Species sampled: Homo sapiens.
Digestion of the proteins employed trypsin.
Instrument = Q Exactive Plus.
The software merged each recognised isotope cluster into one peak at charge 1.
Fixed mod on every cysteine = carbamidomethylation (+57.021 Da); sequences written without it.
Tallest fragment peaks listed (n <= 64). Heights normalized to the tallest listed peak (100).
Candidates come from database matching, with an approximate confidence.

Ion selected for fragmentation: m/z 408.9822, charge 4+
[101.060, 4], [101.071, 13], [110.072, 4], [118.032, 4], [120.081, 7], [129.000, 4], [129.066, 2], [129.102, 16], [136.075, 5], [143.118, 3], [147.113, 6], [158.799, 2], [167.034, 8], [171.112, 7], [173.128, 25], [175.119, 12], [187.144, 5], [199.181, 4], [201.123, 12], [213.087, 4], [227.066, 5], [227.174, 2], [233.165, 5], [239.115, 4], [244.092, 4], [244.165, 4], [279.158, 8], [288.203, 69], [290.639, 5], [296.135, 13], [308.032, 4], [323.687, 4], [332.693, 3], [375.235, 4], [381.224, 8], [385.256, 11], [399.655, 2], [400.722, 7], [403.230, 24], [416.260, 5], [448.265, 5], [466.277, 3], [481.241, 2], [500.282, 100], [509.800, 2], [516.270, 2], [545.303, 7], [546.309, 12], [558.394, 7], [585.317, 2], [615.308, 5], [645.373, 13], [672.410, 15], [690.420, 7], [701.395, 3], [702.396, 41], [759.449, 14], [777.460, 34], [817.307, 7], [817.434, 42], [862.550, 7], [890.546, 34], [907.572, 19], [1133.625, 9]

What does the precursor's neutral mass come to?
1631.900 Da, obtained as 4 × (m/z − 1.00728).

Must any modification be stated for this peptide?
Negative.

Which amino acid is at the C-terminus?
It is arginine (R).

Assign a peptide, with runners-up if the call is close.
TVKHPTLLQDPDLR, secure, 99%

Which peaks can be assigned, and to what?
101.071: Q immonium | 110.072: H immonium | 173.128: a2 | 175.119: y1 | 199.181: int(LL-CO) | 201.123: b2 | 213.087: int(DP) | 227.174: int(LL) | 244.092: int(QD) | 288.203: y2 | 323.687: b6-H2O^2 | 332.693: b6^2 | 403.230: y3 | 448.265: b4-H2O | 466.277: b4 | 500.282: y4 | 509.800: b9^2 | 615.308: y5 | 759.449: b7-H2O | 777.460: b7 | 862.550: a8 | 890.546: b8 | 1133.625: b10

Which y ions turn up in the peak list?
y1, y2, y3, y4 and y5.

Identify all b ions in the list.
b2, b4, b6, b7, b8, b9 and b10.